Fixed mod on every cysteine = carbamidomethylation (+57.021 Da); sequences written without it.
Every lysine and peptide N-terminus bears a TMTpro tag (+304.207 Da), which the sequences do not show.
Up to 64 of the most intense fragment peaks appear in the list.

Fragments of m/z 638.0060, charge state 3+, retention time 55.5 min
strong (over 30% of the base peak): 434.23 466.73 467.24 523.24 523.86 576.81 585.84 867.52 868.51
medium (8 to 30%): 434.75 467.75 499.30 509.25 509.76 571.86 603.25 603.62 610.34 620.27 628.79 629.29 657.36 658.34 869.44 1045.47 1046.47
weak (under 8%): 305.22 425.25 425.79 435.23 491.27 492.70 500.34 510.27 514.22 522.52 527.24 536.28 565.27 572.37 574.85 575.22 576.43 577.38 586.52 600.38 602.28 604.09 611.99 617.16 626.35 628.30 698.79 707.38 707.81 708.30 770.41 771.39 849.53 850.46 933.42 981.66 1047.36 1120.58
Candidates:
  HGCGTDIPLGTPVAGR (confidence 0.99)
Formula: C75[13C]7H135N23[15N]2O25S
Theoretical neutral mass: 1910.9957 Da
Matched intensity: 35%
Backbone bonds with an ion: 5 of 15
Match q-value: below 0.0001
Protein match: Siderophore biosynthesis non-ribosomal peptide synthetase modules (KY5_3423, A0A291Q9R1)
Position in protein: 1345-1360
Order taken from the database: H1-D6, T11-R16
Peak identities: 434.23 = y9 2+; 466.73 = b6 2+; 499.30 = y5 or b2; 523.24 = b7 2+; 571.86 = b8 2+; 600.38 = y6; 628.79 = b9 2+; 657.36 = y7; 658.34 = y7 isotope; 770.41 = y8; 849.53 = y9-H2O; 867.52 = y9; 1045.47 = b7

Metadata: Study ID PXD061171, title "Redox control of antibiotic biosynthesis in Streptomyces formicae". Derived from Streptomyces formicae. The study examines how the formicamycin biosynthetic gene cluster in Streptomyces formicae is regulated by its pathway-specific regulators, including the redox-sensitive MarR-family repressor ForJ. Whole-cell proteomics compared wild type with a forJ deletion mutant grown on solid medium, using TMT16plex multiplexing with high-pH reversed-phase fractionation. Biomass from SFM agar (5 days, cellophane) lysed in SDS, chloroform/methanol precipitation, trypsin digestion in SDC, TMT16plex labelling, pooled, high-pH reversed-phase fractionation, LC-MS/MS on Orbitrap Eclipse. The proteins were cleaved with trypsin. Spectra were acquired by CID fragmentation; the instrument was Orbitrap Eclipse. MS2 resolution: low (0.5 m/z tolerance).